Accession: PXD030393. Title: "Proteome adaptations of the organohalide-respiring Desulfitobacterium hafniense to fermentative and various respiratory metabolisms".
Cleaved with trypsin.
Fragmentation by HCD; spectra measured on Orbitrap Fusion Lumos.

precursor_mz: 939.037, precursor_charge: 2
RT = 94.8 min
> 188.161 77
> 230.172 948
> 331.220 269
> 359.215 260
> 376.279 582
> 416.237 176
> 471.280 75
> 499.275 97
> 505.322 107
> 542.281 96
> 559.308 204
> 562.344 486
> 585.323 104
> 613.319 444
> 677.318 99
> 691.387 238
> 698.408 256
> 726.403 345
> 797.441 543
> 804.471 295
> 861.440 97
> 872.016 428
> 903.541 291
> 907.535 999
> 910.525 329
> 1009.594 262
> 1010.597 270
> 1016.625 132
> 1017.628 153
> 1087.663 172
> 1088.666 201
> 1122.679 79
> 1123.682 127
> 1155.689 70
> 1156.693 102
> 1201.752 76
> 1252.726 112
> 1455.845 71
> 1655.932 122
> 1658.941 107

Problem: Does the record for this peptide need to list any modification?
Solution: Yes. To be listed: a TMT 6/10/11-plex tag on the N-terminus, oxidation on M3 and a TMT 6/10/11-plex tag on K13.

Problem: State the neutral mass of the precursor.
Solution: 1876.059 Da, where the mass equals 2 times (m/z − 1.00728).

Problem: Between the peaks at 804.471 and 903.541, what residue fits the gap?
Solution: The match is valine (V): gap 99.070, residue mass 99.068.

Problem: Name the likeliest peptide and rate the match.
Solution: [TMT6plex]-EGM[Oxidation]NIAIVLEGEK[TMT6plex] (confident)

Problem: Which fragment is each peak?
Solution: 230.172 is tag ion, 376.279 is y1, 797.441 is b6-CH4SO, 562.344 is y3, 613.319 is b4-CH4SO, 726.403 is b5-CH4SO, 910.525 is b7-CH4SO, 804.471 is y5, 903.541 is y6, 1010.597 is b8-CH4SO 13C, 331.220 is a1, 1009.594 is b8-CH4SO, 359.215 is b1, 691.387 is y4, 1088.666 is y8 13C, 416.237 is b2, 1087.663 is y8, 1017.628 is y7 13C, 1016.625 is y7, 505.322 is y2, 677.318 is b4, 499.275 is b3-CH4SO, 861.440 is b6, 1122.679 is b9-CH4SO